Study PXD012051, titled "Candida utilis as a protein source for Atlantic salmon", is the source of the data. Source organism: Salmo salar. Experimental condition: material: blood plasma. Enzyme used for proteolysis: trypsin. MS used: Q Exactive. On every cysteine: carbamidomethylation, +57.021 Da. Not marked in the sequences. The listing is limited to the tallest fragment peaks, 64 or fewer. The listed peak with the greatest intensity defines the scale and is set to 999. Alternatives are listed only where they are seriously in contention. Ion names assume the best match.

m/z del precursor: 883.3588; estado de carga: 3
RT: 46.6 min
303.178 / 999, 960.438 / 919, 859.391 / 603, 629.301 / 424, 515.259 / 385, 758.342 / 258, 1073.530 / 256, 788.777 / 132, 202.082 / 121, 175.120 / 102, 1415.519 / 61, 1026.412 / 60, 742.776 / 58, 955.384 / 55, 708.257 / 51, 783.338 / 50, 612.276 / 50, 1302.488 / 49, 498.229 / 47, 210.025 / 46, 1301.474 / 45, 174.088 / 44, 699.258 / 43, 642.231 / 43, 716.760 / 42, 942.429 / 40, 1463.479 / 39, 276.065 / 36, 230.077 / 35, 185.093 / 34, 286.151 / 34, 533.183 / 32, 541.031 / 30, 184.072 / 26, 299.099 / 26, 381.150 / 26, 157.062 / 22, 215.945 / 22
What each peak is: 174.09: a2 | 175.12: y1 | 184.07: b2-H2O | 202.08: b2 | 230.08: internal-DN | 276.07: internal-CD | 286.15: y2-NH3 | 299.10: b3-H2O | 303.18: y2 | 381.15: internal-HGDA | 498.23: y4-NH3 | 515.26: y4 | 533.18: b5 | 612.28: y5-NH3 | 629.30: y5 | 642.23: b12-H2O 2+ | 699.26: b13-H2O 2+ | 708.26: b13 2+ | 758.34: y6 | 783.34: b7 | 859.39: y7 | 942.43: y8-H2O | 955.38: b9 | 960.44: y8 | 1026.41: b10 | 1073.53: y9 | 1301.47: b12 | 1302.49: b12 M+1 | 1415.52: b13
Sequences that fit:
- NSDTDLHGDACDNCLTTENPDQR (almost certain, 99%)
Theoretical neutral mass: 2647.0511 Da | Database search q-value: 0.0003 | Source protein: Thrombospondin-4a (thbs4a, A0A1S3PF42) | Observed mass: 2647.055 Da